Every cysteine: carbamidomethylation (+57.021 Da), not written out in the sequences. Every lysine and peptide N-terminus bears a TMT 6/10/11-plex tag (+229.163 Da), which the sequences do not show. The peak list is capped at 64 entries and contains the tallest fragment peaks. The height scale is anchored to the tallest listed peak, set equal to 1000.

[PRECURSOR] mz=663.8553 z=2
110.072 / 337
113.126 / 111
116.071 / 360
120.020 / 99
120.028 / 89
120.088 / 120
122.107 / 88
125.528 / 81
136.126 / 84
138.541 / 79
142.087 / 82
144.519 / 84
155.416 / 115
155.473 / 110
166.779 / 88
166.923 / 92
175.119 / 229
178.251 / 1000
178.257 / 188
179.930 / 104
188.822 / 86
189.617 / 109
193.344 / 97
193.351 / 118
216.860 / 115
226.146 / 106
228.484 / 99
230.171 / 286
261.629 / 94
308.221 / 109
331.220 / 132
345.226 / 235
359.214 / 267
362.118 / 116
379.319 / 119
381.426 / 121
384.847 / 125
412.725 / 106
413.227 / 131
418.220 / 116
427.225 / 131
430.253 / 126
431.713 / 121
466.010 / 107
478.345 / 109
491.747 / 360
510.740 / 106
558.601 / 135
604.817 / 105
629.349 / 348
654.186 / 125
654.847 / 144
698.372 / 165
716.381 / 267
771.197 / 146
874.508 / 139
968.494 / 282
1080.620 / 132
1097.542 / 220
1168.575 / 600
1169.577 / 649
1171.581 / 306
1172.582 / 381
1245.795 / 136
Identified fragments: 175.119 -> y1 +R | 345.226 -> y3 +LG | 968.494 -> y9 | 359.214 -> b1 +E | 430.253 -> b2 +A | 629.349 -> b4 +AQ | 716.381 -> b5 +S | 427.225 -> b6 2+ +H | 491.747 -> b7 2+ +E | 418.220 -> b6-H2O 2+ | 331.220 -> a1 | 654.847 -> prec-H2O 2+ | 110.072 -> imm H | 230.171 -> cleaved tag
Top hit: EAAQSHELGR
Match probability: 99%
Other possibilities: none found
Calculated mass: 1325.6891 Da; Error: +5.3 ppm; From protein: GntR domain protein (Dhaf_1578, B8FPA3); Organism: Desulfitobacterium hafniense; Observed mass: 1325.696 Da

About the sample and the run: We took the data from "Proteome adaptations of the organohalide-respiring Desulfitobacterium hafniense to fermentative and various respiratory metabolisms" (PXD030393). The sample derives from Desulfitobacterium hafniense DCB-2. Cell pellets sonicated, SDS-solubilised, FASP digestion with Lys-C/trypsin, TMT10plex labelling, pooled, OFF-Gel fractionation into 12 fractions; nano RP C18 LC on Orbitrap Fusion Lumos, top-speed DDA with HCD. Recorded for this sample: strain: DCB-2; material: cells; extract: OFF-Gel peptide fraction; fraction: 05. Proteins were proteolysed with trypsin. The spectra come from Orbitrap Fusion Lumos, and fragmentation was by HCD.